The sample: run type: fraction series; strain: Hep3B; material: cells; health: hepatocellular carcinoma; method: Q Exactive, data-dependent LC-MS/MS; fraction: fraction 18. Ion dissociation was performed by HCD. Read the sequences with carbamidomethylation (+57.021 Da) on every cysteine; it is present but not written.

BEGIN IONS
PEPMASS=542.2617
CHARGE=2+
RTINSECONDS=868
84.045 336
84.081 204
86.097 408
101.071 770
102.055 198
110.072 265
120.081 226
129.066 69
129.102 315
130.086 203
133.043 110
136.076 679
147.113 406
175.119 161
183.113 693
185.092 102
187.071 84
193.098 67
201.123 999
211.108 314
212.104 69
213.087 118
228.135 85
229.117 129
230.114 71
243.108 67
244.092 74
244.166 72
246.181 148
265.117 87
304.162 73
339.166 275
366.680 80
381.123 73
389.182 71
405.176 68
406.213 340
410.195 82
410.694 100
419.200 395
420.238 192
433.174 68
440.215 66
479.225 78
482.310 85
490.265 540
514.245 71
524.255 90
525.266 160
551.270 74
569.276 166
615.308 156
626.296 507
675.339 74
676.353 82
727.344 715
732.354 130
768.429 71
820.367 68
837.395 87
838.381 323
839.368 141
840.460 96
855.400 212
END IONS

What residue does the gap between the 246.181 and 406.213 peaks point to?
The peaks are 160.032 apart, matching cysteine (C) with carbamidomethylation with residue mass 160.031.

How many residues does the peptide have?
9 amino acid residues.

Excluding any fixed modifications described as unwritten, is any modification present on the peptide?
Negative.

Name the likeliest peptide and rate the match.
EVQTGYCVK (99%)

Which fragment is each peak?
147.113 is y1; 246.181 is y2; 406.213 is y3; 569.276 is y4; 626.296 is y5; 727.344 is y6; 855.400 is y7; 229.117 is b2; 129.102 is y1-H2O; 130.086 is y1-NH3; 389.182 is y3-NH3; 837.395 is y7-H2O; 838.381 is y7-NH3; 419.200 is y7-H2O²⁺; 211.108 is b2-H2O; 339.166 is b3-H2O; 440.215 is b4-H2O; 102.055 is a1; 201.123 is a2; 212.104 is internal QT-H2O; 228.135 is internal VQ; 230.114 is internal QT; 381.123 is internal GYC; 84.045 is immonium E-H2O; 84.081 is immonium K-NH3; 101.071 is immonium Q; 133.043 is immonium C(cam); 136.076 is immonium Y

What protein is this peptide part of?
Platelet-activating factor acetylhydrolase IB subunit beta (PAFAH1B1, P43034), residues 220 to 228.

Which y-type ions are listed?
y1, y2, y3, y4, y5, y6 and y7.